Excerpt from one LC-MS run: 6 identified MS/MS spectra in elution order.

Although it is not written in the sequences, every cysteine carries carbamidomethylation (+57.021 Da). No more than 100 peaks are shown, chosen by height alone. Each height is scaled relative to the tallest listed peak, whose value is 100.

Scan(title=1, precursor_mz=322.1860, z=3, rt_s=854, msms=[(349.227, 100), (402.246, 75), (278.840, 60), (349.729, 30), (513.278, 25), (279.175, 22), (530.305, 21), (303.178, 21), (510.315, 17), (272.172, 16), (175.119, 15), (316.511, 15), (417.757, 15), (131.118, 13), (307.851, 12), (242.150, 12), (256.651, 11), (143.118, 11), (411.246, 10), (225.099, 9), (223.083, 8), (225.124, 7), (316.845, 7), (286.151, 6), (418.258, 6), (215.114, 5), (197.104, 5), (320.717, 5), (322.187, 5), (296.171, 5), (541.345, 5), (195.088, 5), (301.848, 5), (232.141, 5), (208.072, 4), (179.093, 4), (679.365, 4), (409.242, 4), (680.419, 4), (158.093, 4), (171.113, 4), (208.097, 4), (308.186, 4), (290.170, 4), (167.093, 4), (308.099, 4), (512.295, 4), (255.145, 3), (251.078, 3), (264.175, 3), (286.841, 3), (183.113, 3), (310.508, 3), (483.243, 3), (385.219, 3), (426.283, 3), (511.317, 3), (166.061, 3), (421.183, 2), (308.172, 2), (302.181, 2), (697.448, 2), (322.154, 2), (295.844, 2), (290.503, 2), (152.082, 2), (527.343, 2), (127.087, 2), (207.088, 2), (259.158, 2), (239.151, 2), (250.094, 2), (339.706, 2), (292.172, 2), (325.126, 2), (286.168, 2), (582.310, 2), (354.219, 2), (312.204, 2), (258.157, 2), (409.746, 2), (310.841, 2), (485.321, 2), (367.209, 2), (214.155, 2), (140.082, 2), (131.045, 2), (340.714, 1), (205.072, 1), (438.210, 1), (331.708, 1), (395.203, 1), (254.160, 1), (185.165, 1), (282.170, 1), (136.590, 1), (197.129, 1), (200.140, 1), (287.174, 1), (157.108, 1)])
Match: [Carbamyl]-SHGLVRPR - high
Modified residues: carbamylation on the N-terminus
Elemental formula: C40H69N17O11
Error: -0.1 ppm
Matched intensity: 49%
Backbone bonds with an ion: 6 of 7
Protein match: Protein polybromo-1 (PBRM1, Q86U86)
Order not shown by the fragments: V5-R6
Annotation: 349.227 [y6 2+]; 278.840 [y7 3+]; 349.729 [y6 2+ 13C]; 279.175 [y7 3+ 13C]; 510.315 [y4-NH3]; 272.172 [y2]; 175.119 [y1]; 316.511 [parent-NH3 3+]; 417.757 [y7 2+]; 411.246 [y3-NH3]; 316.845 [parent-NH3 3+ 13C]; 418.258 [y7 2+ 13C]; 322.187 [parent 3+]; 409.242 [y7-NH3 2+]; 680.419 [y6-NH3]; 158.093 [y1-NH3]; 255.145 [y2-NH3]; 264.175 [y4 2+]; 426.283 [GLVR internal]; 511.317 [y4-NH3 13C]; 308.172 [HGL internal]; 697.448 [y6]; 527.343 [y4]; 250.094 [b2-H2O]; 325.126 [b3]; 312.204 [y5-NH3 2+]; 409.746 [y7-NH3 2+ 13C]; 131.045 [b1]; 340.714 [y6-NH3 2+]; 438.210 [b4]; 254.160 [y2-H2O]; 136.590 [y2 2+]; 157.108 [y1-H2O]

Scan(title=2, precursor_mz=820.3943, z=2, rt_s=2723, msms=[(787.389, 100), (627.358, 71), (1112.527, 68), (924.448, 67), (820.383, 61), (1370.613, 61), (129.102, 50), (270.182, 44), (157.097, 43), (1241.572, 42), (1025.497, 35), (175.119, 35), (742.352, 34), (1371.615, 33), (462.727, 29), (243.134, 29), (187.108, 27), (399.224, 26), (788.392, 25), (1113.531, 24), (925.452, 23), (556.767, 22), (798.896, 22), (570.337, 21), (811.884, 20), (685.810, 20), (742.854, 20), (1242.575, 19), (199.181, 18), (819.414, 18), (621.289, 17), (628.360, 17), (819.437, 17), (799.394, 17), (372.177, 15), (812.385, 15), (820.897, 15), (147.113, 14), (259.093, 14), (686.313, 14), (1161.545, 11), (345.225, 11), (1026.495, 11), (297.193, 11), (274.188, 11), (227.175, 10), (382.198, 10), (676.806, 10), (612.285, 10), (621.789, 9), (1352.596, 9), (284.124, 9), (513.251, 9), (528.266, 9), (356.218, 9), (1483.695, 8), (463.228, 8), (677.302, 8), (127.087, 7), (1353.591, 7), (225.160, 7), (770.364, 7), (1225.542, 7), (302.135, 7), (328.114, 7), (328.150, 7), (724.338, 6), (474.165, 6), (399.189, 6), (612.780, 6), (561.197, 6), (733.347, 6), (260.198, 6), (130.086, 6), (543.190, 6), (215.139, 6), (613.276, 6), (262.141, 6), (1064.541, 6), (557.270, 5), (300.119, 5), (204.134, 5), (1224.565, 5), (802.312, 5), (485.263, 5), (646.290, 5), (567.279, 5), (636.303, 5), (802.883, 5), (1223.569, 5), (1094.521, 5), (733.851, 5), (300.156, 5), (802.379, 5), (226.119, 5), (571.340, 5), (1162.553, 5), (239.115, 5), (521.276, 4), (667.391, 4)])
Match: [Carbamyl]-IIEESTHCGPQAVR - high
Modified residues: carbamylation on the N-terminus
Elemental formula: C67H110N22O24S
Error: -2.7 ppm
Matched intensity: 74%
Backbone bonds with an ion: 12 of 13
Protein match: DNA-directed RNA polymerase I subunit RPA1 (POLR1A, O95602)
Order not shown by the fragments: P10-Q11
Annotation: 787.389 [y7]; 627.358 [y6]; 1112.527 [y10]; 924.448 [y8]; 1370.613 [y12]; 129.102 [a1]; 270.182 [b2]; 157.097 [b1]; 1241.572 [y11]; 1025.497 [y9]; 175.119 [y1]; 742.352 [y13 2+]; 1371.615 [y12 13C]; 462.727 [y8 2+]; 243.134 [IE internal]; 399.224 [b3]; 788.392 [y7 13C]; 1113.531 [y10 13C]; 925.452 [y8 13C]; 556.767 [y10 2+]; 570.337 [y5]; 811.884 [parent-NH3 2+]; 685.810 [y12 2+]; 742.854 [y13 2+ 13C]; 1242.575 [y11 13C]; 621.289 [y11 2+]; 628.360 [y6 13C]; 372.177 [IEE internal]; 812.385 [parent-NH3 2+ 13C]; 259.093 [EE internal]; 686.313 [y12 2+ 13C]; 345.225 [y3]; 1026.495 [y9 13C]; 274.188 [y2]; 676.806 [y12-H2O 2+]; 612.285 [y11-H2O 2+]; 621.789 [y11 2+ 13C]; 1352.596 [y12-H2O]; 513.251 [y9 2+]; 528.266 [b4]; 1483.695 [y13]; 463.228 [y8 2+ 13C]; 677.302 [y12-H2O 2+ 13C]; 1353.591 [y12-H2O 13C]; 770.364 [y7-NH3]; 724.338 [b13-H2O 2+]; 733.347 [b13 2+]; 215.139 [IE-CO internal]; 557.270 [y10 2+ 13C]; 1224.565 [y11-H2O 13C]; 1223.569 [y11-H2O]; 1094.521 [y10-H2O]; 733.851 [b13 2+ 13C]; 226.119 [PQ internal]; 571.340 [y5 13C]; 239.115 [TH internal]

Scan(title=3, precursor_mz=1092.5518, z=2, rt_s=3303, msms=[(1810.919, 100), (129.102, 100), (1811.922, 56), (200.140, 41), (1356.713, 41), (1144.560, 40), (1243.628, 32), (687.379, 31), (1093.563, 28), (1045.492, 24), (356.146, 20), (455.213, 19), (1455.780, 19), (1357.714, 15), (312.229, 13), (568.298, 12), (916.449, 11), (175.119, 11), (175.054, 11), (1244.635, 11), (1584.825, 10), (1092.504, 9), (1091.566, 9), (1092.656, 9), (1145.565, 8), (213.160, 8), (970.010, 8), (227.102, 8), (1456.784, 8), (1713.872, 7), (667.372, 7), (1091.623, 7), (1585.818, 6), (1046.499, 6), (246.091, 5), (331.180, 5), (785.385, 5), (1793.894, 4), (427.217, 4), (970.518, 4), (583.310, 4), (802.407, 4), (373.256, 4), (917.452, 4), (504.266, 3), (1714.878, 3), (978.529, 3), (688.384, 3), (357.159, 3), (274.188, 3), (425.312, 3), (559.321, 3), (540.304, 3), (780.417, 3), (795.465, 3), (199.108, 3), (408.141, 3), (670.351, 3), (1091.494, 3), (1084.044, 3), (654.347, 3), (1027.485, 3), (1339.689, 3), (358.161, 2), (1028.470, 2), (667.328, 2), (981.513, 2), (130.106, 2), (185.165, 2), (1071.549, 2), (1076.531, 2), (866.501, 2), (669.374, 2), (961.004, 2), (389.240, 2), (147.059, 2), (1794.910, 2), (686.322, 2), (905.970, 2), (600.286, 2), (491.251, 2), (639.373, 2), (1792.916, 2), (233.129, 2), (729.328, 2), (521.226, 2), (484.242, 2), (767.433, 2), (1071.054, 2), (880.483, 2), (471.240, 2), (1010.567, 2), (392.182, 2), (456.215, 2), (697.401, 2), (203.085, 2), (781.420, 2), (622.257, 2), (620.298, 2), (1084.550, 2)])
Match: [Carbamyl]-MAKPEEVLVVENDQGEVVR - high
Modified residues: carbamylation on the N-terminus
Elemental formula: C92H154N26O33S
Error: -0.1 ppm
Matched intensity: 73%
Backbone bonds with an ion: 17 of 18
Protein match: Exportin-1 (XPO1, O14980)
Order not shown by the fragments: G15-E16
Annotation: 1810.919 [y16]; 1811.922 [y16 13C]; 200.140 [AK internal]; 1356.713 [y12]; 1144.560 [y10]; 1243.628 [y11]; 687.379 [y6]; 1045.492 [y9]; 356.146 [PEE internal]; 455.213 [PEEV internal]; 1455.780 [y13]; 1357.714 [y12 13C]; 312.229 [VLV internal]; 568.298 [PEEVL internal]; 916.449 [y8]; 175.119 [y1]; 175.054 [b1]; 1244.635 [y11 13C]; 1584.825 [y14]; 1145.565 [y10 13C]; 213.160 [VL internal]; 970.010 [y17 2+]; 227.102 [PE internal]; 1456.784 [y13 13C]; 1713.872 [y15]; 667.372 [PEEVLV internal]; 1585.818 [y14 13C]; 1046.499 [y9 13C]; 246.091 [b2]; 785.385 [y7-NH3]; 1793.894 [y16-NH3]; 970.518 [y17 2+ 13C]; 802.407 [y7]; 373.256 [y3]; 917.452 [y8 13C]; 1714.878 [y15 13C]; 688.384 [y6 13C]; 357.159 [b3-NH3]; 274.188 [y2]; 559.321 [y5]; 199.108 [PE-CO internal]; 670.351 [y6-NH3]; 1084.044 [parent-NH3 2+]; 1027.485 [y9-H2O]; 1339.689 [y12-NH3]; 358.161 [EEV internal]; 1028.470 [y9-NH3]; 185.165 [VL-CO internal]; 669.374 [y6-H2O]; 961.004 [y17-H2O 2+]; 147.059 [a1]; 1794.910 [y16-NH3 13C]; 905.970 [y16 2+]; 600.286 [b5]; 1792.916 [y16-H2O]; 729.328 [b6]; 484.242 [KPEE internal]; 471.240 [b4]; 456.215 [PEEV internal 13C]; 1084.550 [parent-NH3 2+ 13C]

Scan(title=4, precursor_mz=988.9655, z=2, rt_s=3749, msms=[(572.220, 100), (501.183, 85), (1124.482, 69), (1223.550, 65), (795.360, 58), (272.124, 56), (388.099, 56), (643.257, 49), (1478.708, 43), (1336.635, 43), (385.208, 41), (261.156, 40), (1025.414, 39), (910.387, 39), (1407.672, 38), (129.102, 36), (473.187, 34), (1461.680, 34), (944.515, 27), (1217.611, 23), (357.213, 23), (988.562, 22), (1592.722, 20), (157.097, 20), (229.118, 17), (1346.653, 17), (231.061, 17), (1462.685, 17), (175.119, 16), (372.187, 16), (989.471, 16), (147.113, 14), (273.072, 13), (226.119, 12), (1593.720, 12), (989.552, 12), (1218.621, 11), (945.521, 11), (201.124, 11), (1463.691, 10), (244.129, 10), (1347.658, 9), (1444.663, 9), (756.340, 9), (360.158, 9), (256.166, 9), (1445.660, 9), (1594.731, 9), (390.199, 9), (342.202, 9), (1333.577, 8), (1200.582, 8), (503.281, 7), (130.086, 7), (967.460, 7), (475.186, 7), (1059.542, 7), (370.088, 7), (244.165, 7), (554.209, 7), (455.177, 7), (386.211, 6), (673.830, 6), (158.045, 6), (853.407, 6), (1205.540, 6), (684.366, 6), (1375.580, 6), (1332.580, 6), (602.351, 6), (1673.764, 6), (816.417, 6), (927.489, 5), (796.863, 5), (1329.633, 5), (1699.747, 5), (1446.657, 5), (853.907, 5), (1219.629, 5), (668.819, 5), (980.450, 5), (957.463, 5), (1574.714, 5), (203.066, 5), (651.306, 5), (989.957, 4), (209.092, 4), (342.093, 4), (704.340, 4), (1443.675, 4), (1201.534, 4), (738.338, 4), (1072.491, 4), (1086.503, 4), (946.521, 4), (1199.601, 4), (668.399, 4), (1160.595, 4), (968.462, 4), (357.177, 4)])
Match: [Carbamyl]-LDLMDEGTDARDVLENK - high
Modified residues: carbamylation on the N-terminus
Elemental formula: C80H133N23O33S
Error: +0.4 ppm
Matched intensity: 39%
Backbone bonds with an ion: 14 of 16
Order not shown by the fragments: A10-D12
Annotation: 272.124 [b2]; 385.208 [b3]; 261.156 [y2]; 129.102 [a1]; 1461.680 [y13]; 944.515 [y8]; 1217.611 [y11]; 357.213 [a3]; 1592.722 [y14]; 157.097 [b1]; 1346.653 [y12]; 1462.685 [y13 13C]; 372.187 [y3-H2O]; 147.113 [y1]; 1593.720 [y14 13C]; 1218.621 [y11 13C]; 945.521 [y8 13C]; 1463.691 [y13 13C2]; 244.129 [a2]; 1347.658 [y12 13C]; 1444.663 [y13-NH3]; 360.158 [DLM internal]; 1445.660 [y13-NH3 13C]; 1594.731 [y14 13C2]; 390.199 [y3]; 342.202 [VLE internal]; 1200.582 [y11-NH3]; 503.281 [y4]; 130.086 [y1-NH3]; 475.186 [DLMD internal]; 1059.542 [y9]; 386.211 [b3 13C]; 673.830 [y12 2+]; 853.407 [y15 2+]; 1375.580 [b12]; 602.351 [y5]; 927.489 [y8-NH3]; 796.863 [y14 2+]; 1329.633 [y12-NH3]; 1699.747 [b15-NH3]; 1446.657 [y13-NH3 13C2]; 853.907 [y15 2+ 13C]; 1219.629 [y11 13C2]; 980.450 [parent-NH3 2+]; 1574.714 [y14-H2O]; 1443.675 [y13-H2O]; 946.521 [y8 13C2]; 1199.601 [y11-H2O]; 1160.595 [y10]; 357.177 [LEN internal]

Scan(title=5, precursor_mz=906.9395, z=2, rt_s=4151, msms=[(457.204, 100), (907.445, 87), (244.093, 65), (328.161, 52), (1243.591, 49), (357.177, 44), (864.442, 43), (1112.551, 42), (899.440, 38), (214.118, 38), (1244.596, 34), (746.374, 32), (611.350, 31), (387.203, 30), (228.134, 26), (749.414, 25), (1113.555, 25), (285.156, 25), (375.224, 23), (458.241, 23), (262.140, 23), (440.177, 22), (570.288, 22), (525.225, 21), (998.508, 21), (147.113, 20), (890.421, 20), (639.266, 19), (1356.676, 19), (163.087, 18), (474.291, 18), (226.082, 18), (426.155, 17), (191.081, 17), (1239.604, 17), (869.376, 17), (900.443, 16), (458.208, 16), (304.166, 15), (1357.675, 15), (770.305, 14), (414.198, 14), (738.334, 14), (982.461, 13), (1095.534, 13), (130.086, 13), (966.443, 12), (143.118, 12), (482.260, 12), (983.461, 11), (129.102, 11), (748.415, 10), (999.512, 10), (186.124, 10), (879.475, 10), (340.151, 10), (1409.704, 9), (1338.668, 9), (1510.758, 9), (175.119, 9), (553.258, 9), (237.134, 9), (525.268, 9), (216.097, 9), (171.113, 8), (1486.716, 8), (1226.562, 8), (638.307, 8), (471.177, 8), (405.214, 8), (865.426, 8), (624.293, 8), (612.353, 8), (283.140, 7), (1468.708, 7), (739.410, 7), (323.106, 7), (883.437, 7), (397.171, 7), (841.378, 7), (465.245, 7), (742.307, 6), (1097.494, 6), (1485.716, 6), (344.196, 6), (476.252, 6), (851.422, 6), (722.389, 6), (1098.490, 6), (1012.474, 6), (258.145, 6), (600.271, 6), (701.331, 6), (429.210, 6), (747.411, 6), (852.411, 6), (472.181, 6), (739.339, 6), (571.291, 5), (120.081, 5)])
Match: [Carbamyl]-GLNELMNVCQHVLDK - high
Modified residues: carbamylation on the N-terminus
Elemental formula: C75H125N23O25S2
Error: -0.8 ppm
Matched intensity: 59%
Backbone bonds with an ion: 13 of 14
Protein match: DNA-directed RNA polymerases I and III subunit RPAC2 (POLR1D, P0DPB6)
Order not shown by the fragments: G1-L2
Annotation: 457.204 [b4]; 244.093 [NE internal]; 328.161 [b3]; 1243.591 [y10]; 357.177 [LNE internal]; 1112.551 [y9]; 899.440 [y7]; 214.118 [b2]; 1244.596 [y10 13C]; 611.350 [y5]; 228.134 [LN internal]; 1113.555 [y9 13C]; 375.224 [y3]; 458.241 [LMNV internal]; 262.140 [y2]; 440.177 [b4-NH3]; 570.288 [b5]; 525.225 [VCQH internal]; 998.508 [y8]; 147.113 [y1]; 1356.676 [y11]; 474.291 [y4]; 226.082 [NE-H2O internal]; 426.155 [CQH internal]; 900.443 [y7 13C]; 458.208 [b4 13C]; 1357.675 [y11 13C]; 1095.534 [y9-NH3]; 130.086 [y1-NH3]; 129.102 [y1-H2O]; 999.512 [y8 13C]; 186.124 [a2]; 1338.668 [y11-H2O]; 553.258 [b5-NH3]; 237.134 [HV internal]; 216.097 [NE-CO internal]; 1486.716 [y12 13C]; 1226.562 [y10-NH3]; 612.353 [y5 13C]; 739.410 [y6]; 465.245 [HVLD internal]; 1485.716 [y12]; 722.389 [y6-NH3]; 701.331 [b6]; 429.210 [a4]; 571.291 [b5 13C]

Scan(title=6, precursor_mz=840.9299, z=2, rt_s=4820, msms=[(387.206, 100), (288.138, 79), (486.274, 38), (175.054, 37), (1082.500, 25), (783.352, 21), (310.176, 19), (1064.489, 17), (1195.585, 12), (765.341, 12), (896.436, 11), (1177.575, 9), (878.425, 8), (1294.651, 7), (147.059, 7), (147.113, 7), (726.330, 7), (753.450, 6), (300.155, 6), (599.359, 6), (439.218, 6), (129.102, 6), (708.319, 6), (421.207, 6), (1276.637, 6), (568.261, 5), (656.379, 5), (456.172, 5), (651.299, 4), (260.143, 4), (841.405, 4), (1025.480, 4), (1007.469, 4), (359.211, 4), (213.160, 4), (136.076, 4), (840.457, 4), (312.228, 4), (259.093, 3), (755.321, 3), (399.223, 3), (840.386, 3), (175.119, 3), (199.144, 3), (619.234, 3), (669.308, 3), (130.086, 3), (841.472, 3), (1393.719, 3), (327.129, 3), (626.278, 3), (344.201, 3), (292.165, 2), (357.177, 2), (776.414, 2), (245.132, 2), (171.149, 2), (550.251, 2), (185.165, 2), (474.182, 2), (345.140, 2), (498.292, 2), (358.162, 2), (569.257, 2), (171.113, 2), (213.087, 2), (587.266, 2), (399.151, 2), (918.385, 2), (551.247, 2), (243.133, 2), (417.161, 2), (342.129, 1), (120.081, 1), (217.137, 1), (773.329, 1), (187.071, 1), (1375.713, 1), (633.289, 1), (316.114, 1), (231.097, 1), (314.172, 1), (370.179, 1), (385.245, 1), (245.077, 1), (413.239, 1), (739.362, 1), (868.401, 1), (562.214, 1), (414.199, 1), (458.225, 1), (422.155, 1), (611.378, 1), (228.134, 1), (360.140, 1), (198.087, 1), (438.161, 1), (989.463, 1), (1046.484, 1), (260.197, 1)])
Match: [Carbamyl]-MIVVLGEIGGTEEYK - high
Modified residues: carbamylation on the N-terminus
Elemental formula: C74H121N17O25S
Error: +0.7 ppm
Matched intensity: 86%
Backbone bonds with an ion: 14 of 14
Protein match: ATP-citrate synthase (ACLY, P53396)
Order not shown by the fragments: none
Annotation: 387.206 [b3]; 288.138 [b2]; 486.274 [b4]; 175.054 [b1]; 1082.500 [y10]; 783.352 [y7]; 310.176 [y2]; 1064.489 [y10-H2O]; 1195.585 [y11]; 765.341 [y7-H2O]; 896.436 [y8]; 1177.575 [y11-H2O]; 878.425 [y8-H2O]; 1294.651 [y12]; 147.059 [a1]; 147.113 [y1]; 726.330 [y6]; 300.155 [LGE internal]; 599.359 [b5]; 439.218 [y3]; 129.102 [y1-H2O]; 708.319 [y6-H2O]; 421.207 [y3-H2O]; 1276.637 [y12-H2O]; 568.261 [y4]; 656.379 [b6]; 651.299 [y5-H2O]; 260.143 [a2]; 1025.480 [y9]; 1007.469 [y9-H2O]; 359.211 [a3]; 213.160 [IV internal]; 136.076 [Y immonium]; 312.228 [IVV internal]; 259.093 [EE internal]; 399.223 [VLGE internal]; 199.144 [VV internal]; 669.308 [y5]; 130.086 [y1-NH3]; 1393.719 [y13]; 292.165 [y2-H2O]; 357.177 [GEIG internal]; 171.149 [VV-CO internal]; 550.251 [y4-H2O]; 185.165 [IV-CO internal]; 345.140 [GGTE internal]; 171.113 [LG internal]; 213.087 [TE-H2O internal]; 243.133 [EI internal]; 417.161 [GTEE internal]; 342.129 [TEE-H2O internal]; 187.071 [GE internal]; 1375.713 [y13-H2O]; 231.097 [TE internal]; 413.239 [LGEI internal]; 422.155 [EEY internal]; 228.134 [IGG internal]; 360.140 [TEE internal]

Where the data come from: Species of origin: Homo sapiens. Sample details: clinical group: histologically normal; time: adult; material: CD4+ T cells; extract: basic reversed-phase peptide fractionation; method: basic reversed-phase fractionation, LTQ Orbitrap Elite; fraction: 19. Proteolysis: trypsin. These are HCD spectra.